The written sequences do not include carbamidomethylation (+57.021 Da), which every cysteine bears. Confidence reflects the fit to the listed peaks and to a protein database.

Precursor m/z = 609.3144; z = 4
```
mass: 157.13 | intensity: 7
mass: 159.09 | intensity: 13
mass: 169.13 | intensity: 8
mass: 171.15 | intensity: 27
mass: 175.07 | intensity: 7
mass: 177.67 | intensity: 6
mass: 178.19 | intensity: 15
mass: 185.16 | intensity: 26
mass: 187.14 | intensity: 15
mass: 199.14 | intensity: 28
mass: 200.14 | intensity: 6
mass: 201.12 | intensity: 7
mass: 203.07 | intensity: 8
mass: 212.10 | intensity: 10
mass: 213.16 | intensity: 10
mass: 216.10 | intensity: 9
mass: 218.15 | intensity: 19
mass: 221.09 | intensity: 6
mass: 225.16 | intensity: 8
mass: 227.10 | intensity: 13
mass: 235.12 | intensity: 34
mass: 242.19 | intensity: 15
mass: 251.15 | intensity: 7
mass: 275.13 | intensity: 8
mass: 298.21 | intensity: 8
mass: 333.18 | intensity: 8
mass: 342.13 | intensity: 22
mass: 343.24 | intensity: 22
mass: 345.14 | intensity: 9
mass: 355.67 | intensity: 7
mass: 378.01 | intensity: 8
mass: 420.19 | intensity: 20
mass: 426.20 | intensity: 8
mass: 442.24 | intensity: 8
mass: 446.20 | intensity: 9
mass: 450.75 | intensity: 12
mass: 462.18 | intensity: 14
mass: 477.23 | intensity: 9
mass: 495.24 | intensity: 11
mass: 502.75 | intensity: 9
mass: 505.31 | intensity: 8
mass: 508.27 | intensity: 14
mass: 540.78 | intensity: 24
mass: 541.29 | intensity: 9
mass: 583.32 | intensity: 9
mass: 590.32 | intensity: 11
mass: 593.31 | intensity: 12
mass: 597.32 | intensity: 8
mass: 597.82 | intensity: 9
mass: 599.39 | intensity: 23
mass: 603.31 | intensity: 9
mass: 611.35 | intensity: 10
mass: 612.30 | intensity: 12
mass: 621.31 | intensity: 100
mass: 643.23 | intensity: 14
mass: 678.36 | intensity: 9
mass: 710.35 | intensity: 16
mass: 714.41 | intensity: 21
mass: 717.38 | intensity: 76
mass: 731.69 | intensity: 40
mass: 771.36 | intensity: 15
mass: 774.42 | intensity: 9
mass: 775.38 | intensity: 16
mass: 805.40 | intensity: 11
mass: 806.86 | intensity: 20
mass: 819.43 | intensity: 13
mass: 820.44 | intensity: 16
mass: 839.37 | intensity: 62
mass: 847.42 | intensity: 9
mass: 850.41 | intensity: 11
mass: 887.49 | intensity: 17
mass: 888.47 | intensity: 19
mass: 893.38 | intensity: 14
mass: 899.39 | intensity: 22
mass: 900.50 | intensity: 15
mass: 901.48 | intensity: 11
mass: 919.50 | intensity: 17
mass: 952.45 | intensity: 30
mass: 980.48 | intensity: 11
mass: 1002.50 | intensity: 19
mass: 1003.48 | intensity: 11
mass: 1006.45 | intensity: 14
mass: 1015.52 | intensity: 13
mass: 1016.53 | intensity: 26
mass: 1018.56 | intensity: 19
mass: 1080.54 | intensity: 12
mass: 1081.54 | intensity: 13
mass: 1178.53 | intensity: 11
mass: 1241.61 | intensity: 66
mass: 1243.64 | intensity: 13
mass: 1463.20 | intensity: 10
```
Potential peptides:
1. IKPHLM(+15.99)SQELPEDWDKQPVK (prob. 90%)
Modified residues: oxidation on M6; Cleavages seen: 8 of 19; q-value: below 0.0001; From protein: Protein disulfide-isomerase (P4HB, P07237); Residues: 351-370; Order taken from the database: I1-K2, P3-E9, P11-E12, K16-Q17, P18-K20
Matched peaks: 159.09 = immonium W | 225.16 = b2-NH3 | 242.19 = b2 | 342.13 = int PED | 343.24 = y3 | 345.14 = int SQE | 442.24 = y7-NH3^2 | 450.75 = y7^2 | 495.24 = int PHLM(+15.99) | 508.27 = y8^2 | 540.78 = b9^2 | 597.32 = b10^2 | 597.82 = b10^2 isotope | 599.39 = y5 | 612.30 = y10-H2O^2 | 621.31 = y10^2 | 643.23 = int PEDWD | 714.41 = y6 | 731.69 = y18^3 | 900.50 = y7 | 1015.52 = y8 | 1080.54 = b9 | 1081.54 = b9 isotope | 1241.61 = y10

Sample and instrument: The analysed material came from Homo sapiens. Conditions of this sample: material: retinal pigment epithelium, organelle-enriched fraction; clinical group: no AMD (Minnesota Grading System stage 1). Digested with trypsin. The mass spectrometer used for acquisition was Orbitrap Fusion Lumos.